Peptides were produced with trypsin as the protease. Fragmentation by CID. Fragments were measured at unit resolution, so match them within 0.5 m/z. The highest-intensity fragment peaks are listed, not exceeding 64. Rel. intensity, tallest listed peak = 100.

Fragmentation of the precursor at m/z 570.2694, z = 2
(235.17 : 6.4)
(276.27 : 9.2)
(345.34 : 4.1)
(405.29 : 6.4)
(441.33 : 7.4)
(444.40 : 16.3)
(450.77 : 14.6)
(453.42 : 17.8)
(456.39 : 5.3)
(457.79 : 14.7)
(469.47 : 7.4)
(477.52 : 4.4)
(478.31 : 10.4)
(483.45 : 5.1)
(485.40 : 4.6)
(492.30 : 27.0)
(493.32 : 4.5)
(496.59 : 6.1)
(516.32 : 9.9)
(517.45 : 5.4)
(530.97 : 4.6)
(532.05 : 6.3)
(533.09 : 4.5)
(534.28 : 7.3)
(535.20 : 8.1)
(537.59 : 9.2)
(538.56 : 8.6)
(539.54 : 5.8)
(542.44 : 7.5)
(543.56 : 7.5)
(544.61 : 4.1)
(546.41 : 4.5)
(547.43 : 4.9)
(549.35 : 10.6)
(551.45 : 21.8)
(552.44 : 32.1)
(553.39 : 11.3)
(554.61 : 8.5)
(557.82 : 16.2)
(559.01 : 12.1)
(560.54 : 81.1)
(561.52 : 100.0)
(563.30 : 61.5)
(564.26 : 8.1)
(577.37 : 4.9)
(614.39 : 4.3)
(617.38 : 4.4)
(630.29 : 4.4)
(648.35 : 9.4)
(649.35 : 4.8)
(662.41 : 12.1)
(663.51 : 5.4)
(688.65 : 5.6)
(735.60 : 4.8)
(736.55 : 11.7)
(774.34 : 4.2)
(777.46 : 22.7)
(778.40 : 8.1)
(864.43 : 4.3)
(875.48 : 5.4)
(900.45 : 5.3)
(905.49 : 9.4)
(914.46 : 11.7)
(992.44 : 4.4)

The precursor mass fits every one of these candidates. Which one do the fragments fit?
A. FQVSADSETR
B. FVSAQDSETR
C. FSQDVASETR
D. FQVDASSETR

Answer: C
Ion matches (b and y): 9 for A, 9 for B, 16 for C and 9 for D.

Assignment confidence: 99%
Peak identities: 561.52 [precursor-H2O^2+]; 563.30 [y5]; 492.30 [y4]; 777.46 [y7]; 453.42 [y8^2+]; 444.40 [y8-H2O^2+]; 662.41 [y6]; 549.35 [a5]; 478.31 [b4]; 648.35 [b6]; 905.49 [y8]; 276.27 [y2]; 778.40 [y7 iso1]; 564.26 [y5 iso1]; 405.29 [y3]; 235.17 [b2]; 663.51 [y6 iso1]; 577.37 [b5]; 649.35 [b6 iso1]; 493.32 [y4 iso1]; 630.29 [b6-H2O]; 992.44 [y9]; 864.43 [b8]; 345.34 [b3-H2O]